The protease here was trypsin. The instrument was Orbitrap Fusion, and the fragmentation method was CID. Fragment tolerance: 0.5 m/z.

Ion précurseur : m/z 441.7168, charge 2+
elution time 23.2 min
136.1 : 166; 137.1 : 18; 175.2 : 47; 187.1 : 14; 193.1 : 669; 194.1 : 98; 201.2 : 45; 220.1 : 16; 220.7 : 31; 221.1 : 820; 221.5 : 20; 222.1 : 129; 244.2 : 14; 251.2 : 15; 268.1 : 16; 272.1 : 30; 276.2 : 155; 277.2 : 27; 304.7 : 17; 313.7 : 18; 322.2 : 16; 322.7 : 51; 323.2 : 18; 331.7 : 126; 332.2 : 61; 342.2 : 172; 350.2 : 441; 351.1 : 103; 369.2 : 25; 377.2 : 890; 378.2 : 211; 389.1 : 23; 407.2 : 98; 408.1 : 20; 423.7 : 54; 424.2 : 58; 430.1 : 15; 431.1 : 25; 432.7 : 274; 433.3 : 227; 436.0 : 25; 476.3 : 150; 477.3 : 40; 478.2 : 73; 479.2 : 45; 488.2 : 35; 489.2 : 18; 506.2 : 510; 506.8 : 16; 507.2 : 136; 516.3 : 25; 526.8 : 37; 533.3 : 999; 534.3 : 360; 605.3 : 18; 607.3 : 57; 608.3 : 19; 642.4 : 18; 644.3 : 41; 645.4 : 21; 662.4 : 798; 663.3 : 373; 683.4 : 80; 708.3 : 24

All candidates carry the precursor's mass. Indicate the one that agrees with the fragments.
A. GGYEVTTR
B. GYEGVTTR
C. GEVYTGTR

B. Match counts for b and y ions: 9 for A, 13 for B and 5 for C.

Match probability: 0.99
Explained peaks: imm(Y) (136.1), y1 (175.2), a2 (193.1), b2 (221.1), y2 (276.2), y6(2+) (331.7), b3 (350.2), b3 iso1 (351.1), y3 (377.2), y3 iso1 (378.2), b4-H2O (389.1), b4 (407.2), b4 iso1 (408.1), prec-H2O(2+) (432.7), y4 (476.3), y4 iso1 (477.3), b5-H2O (488.2), b5 (506.2), y5-NH3 (516.3), y5 (533.3), y5 iso1 (534.3), b6 (607.3), b6 iso1 (608.3), y6-H2O (644.3), y6 (662.4), y6 iso1 (663.3), b7 (708.3)